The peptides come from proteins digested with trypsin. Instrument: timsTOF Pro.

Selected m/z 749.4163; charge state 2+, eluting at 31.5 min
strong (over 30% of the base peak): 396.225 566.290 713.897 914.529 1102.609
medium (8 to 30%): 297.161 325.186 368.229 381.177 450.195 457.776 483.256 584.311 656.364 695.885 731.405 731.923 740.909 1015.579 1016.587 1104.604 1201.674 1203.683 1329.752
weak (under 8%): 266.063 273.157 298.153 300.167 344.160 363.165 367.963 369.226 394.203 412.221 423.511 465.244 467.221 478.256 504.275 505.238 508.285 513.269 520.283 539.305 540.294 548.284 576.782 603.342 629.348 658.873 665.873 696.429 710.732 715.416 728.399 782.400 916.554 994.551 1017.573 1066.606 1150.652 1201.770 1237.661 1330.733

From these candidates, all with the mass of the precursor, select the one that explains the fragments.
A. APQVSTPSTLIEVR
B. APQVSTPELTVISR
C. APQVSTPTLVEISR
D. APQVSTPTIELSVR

The answer is C. Matched b and y ions: 12 for A, 12 for B, 16 for C and 14 for D.

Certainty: almost certain
Ions assigned: 504.275 y4, 603.342 y5, 914.529 y8, 457.776 y8(2+), 1015.579 y9, 508.285 y9(2+), 1102.609 y10, 1201.674 y11, 1329.752 y12, 713.897 y13(2+), 297.161 b3, 396.225 b4, 483.256 b5, 584.311 b6, 782.400 b8, 994.551 b10, 656.364 y12-18(2+), 465.244 b5-18, 566.290 b6-18, 368.229 a4, 740.909 p-17(2+), 325.186 internal PQV, 412.221 internal PQVS, 513.269 internal PQVST